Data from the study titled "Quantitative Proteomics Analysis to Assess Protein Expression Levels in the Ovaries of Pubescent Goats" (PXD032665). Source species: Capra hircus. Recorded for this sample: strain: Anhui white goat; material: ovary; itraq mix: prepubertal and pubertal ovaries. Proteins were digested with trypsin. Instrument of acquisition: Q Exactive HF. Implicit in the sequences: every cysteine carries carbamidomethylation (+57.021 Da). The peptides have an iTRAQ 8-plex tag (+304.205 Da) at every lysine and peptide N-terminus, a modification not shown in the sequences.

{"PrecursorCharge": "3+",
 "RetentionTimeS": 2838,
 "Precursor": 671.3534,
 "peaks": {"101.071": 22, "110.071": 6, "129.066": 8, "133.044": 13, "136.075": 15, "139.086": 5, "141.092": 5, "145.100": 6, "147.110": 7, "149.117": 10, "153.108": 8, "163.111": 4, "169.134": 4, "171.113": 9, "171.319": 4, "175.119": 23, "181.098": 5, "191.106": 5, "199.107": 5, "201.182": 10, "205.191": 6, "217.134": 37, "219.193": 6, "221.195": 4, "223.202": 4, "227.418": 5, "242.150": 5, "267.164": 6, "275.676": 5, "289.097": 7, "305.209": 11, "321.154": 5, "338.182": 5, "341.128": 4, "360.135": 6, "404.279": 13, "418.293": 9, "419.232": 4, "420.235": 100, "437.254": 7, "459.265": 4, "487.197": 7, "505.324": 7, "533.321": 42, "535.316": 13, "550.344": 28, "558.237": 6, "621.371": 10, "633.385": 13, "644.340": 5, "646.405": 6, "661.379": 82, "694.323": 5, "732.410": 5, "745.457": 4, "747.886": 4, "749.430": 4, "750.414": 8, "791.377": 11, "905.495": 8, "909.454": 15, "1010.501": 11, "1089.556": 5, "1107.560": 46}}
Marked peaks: y1 at 175.119; y2 at 338.182; y3 at 437.254; y4 at 550.344; y4^2+ at 275.676; y5 at 621.371; y6 at 749.430; y7 at 909.454; y8 at 1010.501; y9 at 1107.560; b1 at 420.235; b2 at 533.321; b3 at 661.379; b5 at 905.495; y2-17 at 321.154; y6-17 at 732.410; y9-18 at 1089.556; a2 at 505.324; a3 at 633.385; int PT-28 at 171.113; int PT-18 at 181.098; int PT at 199.107; int LQ at 242.150; int CQ at 289.097; int CQA at 360.135; int PTCQ at 487.197; int PTCQA at 558.237; imm. Q at 101.071; imm. C(cam) at 133.044; imm. Y at 136.075
Hits:
1) DLQPFPTCQALVYR 0.99
Modified residues: only the fixed ones
Calculated monoisotopic mass: 2011.0504 Da
Precursor error: -6.0 ppm
Explained intensity: 68%
Bonds covered: 12 of 13
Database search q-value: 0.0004
Taxon: Capra hircus
Precursor neutral mass: 2011.038 Da